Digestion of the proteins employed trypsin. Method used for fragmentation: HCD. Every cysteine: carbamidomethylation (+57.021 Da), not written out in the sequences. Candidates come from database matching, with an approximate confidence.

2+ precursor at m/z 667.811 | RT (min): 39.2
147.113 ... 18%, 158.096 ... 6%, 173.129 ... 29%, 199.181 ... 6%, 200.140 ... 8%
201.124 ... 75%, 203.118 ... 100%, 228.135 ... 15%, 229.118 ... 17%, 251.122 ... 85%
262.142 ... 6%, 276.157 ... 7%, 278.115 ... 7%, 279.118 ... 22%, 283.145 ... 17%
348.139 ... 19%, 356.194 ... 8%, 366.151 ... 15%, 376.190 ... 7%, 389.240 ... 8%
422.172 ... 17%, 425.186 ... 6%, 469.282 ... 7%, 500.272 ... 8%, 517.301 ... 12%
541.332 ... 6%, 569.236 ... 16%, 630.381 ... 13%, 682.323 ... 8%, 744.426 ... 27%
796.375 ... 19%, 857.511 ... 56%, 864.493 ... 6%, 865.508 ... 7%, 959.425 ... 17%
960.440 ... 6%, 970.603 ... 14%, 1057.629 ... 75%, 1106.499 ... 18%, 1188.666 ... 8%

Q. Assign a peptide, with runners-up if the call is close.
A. DIFYNLFCDK
Confidence: 0.99
Other candidates: none in contention

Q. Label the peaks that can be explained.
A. a2 (201.124) | y6 (796.375) | y1 (147.113) | y8 (1106.499) | y7 (959.425) | y3 (422.172) | b2 (229.118) | y4 (569.236) | y5 (682.323) | b3 (376.190) | y2 (262.142)
Another precursor seems to contribute: FMSILNLQLEK, charge 2, m/z 668.37; its peaks: y2 (276.157) | b2 (279.118) | b3 (366.151) | y3 (389.240) | y4 (517.301) | y5 (630.381) | y6 (744.426) | y7 (857.511) | y9 (1057.629) | y10 (1188.666)